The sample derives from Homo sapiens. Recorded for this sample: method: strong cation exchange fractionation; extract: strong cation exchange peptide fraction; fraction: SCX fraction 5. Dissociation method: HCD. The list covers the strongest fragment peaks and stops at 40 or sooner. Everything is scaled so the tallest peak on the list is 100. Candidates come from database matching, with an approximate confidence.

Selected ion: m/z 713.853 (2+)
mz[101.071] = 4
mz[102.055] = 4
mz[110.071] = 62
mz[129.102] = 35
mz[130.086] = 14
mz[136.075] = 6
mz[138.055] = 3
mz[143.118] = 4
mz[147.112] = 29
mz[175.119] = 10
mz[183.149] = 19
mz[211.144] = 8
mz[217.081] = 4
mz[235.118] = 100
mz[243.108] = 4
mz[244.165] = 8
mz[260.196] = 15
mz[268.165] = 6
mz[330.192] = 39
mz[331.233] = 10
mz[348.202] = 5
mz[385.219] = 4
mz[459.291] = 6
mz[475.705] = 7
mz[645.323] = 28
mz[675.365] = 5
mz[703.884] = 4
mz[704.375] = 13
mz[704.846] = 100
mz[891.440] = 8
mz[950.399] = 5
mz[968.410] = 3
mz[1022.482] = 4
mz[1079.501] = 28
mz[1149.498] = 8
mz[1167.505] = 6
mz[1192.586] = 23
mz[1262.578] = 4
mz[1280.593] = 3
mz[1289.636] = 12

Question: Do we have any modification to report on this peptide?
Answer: No, none.

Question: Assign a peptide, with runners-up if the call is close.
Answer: HPLGMSESEQALK (confidence 0.99)

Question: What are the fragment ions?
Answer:
101.071 immonium Q
102.055 immonium E
110.071 immonium H
129.102 y1-H2O
130.086 y1-NH3
147.112 y1
183.149 int(PL-CO)
211.144 int(PL)
217.081 int(SE)
235.118 b2
260.196 y2
268.165 int(PLG)
330.192 b3-H2O
331.233 y3
348.202 b3
459.291 y4
475.705 b9-H2O++
645.323 y12++
675.365 y6
704.846 precursor-H2O++
891.440 y8
950.399 b9-H2O
968.410 b9
1022.482 y9
1079.501 y10
1149.498 b11-H2O
1167.505 b11
1192.586 y11
1262.578 b12-H2O
1280.593 b12
1289.636 y12